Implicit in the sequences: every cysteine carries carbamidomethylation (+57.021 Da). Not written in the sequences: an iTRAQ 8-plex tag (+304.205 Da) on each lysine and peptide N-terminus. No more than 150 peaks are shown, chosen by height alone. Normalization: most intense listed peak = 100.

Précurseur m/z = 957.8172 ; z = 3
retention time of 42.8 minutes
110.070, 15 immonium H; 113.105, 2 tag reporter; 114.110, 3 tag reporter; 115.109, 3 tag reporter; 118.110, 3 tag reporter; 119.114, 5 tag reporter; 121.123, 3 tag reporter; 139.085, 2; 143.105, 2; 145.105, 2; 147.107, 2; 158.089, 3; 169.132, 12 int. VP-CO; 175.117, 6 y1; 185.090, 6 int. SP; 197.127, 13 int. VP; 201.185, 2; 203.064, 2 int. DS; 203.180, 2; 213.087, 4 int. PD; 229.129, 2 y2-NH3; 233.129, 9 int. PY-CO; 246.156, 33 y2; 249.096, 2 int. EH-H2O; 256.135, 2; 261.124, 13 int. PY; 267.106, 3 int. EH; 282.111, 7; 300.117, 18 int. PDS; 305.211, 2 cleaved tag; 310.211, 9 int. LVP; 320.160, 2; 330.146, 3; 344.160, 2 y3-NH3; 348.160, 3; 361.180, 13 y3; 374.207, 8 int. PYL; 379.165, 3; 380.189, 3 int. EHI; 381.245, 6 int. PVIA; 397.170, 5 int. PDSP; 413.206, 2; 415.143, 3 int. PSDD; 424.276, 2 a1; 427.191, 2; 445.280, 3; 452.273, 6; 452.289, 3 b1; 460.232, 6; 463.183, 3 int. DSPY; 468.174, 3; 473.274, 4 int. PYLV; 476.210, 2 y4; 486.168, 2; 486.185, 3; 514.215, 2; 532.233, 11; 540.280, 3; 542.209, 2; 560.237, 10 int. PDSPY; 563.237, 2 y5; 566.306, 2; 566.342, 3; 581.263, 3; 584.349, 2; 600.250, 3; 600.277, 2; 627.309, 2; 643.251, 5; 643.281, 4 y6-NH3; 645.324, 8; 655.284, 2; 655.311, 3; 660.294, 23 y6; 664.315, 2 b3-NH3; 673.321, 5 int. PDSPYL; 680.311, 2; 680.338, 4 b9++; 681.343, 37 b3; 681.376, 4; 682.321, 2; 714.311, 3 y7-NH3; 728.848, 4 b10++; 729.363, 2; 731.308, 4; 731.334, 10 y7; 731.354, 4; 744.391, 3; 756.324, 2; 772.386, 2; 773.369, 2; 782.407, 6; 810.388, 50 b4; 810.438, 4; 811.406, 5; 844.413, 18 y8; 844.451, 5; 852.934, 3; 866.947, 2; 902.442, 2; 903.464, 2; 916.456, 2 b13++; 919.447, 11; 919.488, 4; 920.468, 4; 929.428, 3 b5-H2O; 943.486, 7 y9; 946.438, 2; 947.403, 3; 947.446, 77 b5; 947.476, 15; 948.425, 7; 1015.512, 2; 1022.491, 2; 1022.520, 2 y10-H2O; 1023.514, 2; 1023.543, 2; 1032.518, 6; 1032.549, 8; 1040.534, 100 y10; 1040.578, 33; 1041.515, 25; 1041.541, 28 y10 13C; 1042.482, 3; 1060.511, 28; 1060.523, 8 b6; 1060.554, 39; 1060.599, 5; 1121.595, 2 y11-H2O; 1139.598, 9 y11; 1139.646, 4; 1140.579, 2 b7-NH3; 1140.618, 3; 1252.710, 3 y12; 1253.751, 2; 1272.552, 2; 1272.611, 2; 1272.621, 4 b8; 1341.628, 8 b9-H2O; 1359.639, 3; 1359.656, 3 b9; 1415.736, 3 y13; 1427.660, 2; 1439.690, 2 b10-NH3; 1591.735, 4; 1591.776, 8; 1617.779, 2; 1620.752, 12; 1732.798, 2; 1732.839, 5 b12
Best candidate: FNDEHIPDSPYLVPVIAPSDDAR (99%)
Modifications: only the fixed ones
Elemental formula: C122[13C]7H195N32[15N]O41
Precursor mass error: -3.3 ppm
Matched intensity: 61%
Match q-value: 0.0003
Taxon: Mus musculus
Order not fixed by the main ion series: N2-D3, P7-D8

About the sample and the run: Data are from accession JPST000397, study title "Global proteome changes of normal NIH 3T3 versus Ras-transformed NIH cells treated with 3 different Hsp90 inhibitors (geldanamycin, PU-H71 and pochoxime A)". The material is from Mus musculus. Sample conditions: material: cultured fibroblast cells; time: 24 h treatment; medium: DMEM with 10% fetal bovine serum; mixed in run: normal NIH-3T3 and Ras-transformed NIH-3T3 cells treated with vehicle (DMSO), geldanamycin, PU-H71 or pochoxime A. Proteolytic enzyme: trypsin. Tandem mass spectra were obtained on TripleTOF 5600.